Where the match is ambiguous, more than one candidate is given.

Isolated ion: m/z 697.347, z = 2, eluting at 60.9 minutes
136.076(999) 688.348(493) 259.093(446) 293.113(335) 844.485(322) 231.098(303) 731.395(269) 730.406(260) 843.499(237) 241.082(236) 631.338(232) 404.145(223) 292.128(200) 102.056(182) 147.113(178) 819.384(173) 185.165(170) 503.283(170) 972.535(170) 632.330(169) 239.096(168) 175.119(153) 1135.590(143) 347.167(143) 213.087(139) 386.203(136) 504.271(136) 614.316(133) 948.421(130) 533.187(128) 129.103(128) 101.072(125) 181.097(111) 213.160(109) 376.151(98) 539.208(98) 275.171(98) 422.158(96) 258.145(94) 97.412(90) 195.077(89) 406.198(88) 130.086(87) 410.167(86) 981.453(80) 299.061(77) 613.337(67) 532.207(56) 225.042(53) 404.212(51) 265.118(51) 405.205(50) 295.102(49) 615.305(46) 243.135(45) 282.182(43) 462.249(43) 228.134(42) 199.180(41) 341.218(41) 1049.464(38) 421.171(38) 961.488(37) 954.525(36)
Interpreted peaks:
m/z 101.07: Q immonium
m/z 102.06: a1
m/z 129.10: y1-H2O
m/z 130.09: y1-NH3
m/z 136.08: Y immonium
m/z 147.11: y1
m/z 185.17: internal LV-CO
m/z 213.16: internal LV
m/z 228.13: internal VQ
m/z 231.10: a2
m/z 241.08: b2-H2O
m/z 243.14: internal Q(deam)L
m/z 258.15: y2-NH3
m/z 259.09: b2
m/z 265.12: internal EY-CO
m/z 275.17: y2
m/z 293.11: internal EY
m/z 341.22: internal LVQ
m/z 386.20: y3-H2O
m/z 404.15: b3-H2O
m/z 404.21: y3
m/z 406.20: internal YQ(deam)L
m/z 422.16: b3
m/z 503.28: y4
m/z 533.19: b4-H2O
m/z 613.34: y5-H2O
m/z 614.32: y5-NH3
m/z 631.34: y5
m/z 688.35: parent-H2O^2
m/z 730.41: y6
m/z 843.50: y7
m/z 954.53: y8-H2O
m/z 972.54: y8
m/z 1135.59: y9
Proposed sequence: EEYQ(deam)LVQVEQK - 90%; EEYQLVQ(deam)VEQK - 10%
Localization is not certain.
Mods: deamidation on Q4 | Elemental formula: C61H96N14O23 | Intensity explained: 66% | Precursor neutral mass: 1392.679 Da

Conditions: organism=Homo sapiens. Sample conditions: material: erythroid cells differentiated from umbilical cord blood; fraction: SCX fraction 2; method: label-free, Q Exactive. Enzymatic digestion was performed using trypsin. The data were collected using HCD fragmentation.